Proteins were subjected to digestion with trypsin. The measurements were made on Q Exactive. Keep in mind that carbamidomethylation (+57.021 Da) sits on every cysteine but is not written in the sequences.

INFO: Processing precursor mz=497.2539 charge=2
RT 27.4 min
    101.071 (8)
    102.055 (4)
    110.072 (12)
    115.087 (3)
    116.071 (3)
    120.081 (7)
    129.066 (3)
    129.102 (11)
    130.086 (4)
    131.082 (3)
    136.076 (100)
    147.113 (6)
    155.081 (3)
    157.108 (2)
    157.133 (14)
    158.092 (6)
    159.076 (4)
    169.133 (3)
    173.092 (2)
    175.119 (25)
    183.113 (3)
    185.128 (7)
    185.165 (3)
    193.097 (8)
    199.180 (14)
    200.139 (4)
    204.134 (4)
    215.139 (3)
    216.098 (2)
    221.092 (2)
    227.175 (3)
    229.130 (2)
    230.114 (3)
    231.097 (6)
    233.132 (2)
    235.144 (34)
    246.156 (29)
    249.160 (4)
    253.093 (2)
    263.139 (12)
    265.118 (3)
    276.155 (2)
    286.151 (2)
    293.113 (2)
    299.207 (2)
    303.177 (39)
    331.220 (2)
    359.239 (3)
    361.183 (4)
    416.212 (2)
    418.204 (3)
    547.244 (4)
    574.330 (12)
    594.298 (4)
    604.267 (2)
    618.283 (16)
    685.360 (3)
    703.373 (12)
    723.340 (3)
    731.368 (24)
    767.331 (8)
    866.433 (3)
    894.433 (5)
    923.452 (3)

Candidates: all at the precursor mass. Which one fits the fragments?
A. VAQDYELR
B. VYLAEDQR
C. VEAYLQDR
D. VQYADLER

B, peptide VYLAEDQR. Matched b and y ions per candidate: 2 for A, 8 for B, 3 for C and 2 for D.

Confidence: 0.99
Interpreted peaks:
ion	m/z
y1	175.119
y2	303.177
y3	418.204
y4	547.244
y5	618.283
y6	731.368
y7	894.433
b2	263.139
y1-H2O	157.108
y1-NH3	158.092
y2-NH3	286.151
a2	235.144
internal-LA-CO	157.133
internal-LA	185.128
Q immonium	101.071
E immonium	102.055
Y immonium	136.076